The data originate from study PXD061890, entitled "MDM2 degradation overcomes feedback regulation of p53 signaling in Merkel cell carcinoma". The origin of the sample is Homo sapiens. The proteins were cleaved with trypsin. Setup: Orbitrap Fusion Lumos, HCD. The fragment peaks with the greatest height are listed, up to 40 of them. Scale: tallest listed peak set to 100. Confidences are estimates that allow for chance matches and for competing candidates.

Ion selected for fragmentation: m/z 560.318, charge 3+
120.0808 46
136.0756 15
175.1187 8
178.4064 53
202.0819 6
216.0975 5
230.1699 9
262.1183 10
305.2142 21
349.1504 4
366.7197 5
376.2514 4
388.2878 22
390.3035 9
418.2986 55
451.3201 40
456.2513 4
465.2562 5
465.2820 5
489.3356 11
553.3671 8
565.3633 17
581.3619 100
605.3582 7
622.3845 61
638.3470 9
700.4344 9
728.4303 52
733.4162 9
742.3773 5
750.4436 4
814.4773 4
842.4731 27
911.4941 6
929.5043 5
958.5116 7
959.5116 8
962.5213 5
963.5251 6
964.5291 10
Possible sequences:
1) (+304.21)-LYFNSQGNK(+304.21) (very high)
Molecular formula: C64[13C]14H121N15[15N]4O21
Monoisotopic mass: 1677.9336 Da
Matched intensity: 75%
Cleavages seen: 8 of 8
Precursor neutral mass: 1677.932 Da
Order not fixed by the main ion series: none
Fragment matches: 451.3201: y_1, 565.3633: y_2, 622.3845: y_3, 750.4436: y_4, 418.2986: b_1, 581.3619: b_2, 728.4303: b_3, 842.4731: b_4, 929.5043: b_5, 605.3582: y_3-NH3, 733.4162: y_4-NH3, 911.4941: b_5-H2O, 390.3035: a_1, 553.3671: a_2, 700.4344: a_3, 814.4773: a_4, 202.0819: int. NS, 216.0975: int. SQ, 262.1183: int. FN, 349.1504: int. FNS, 120.0808: imm(F), 136.0756: imm(Y), 305.2142: whole tag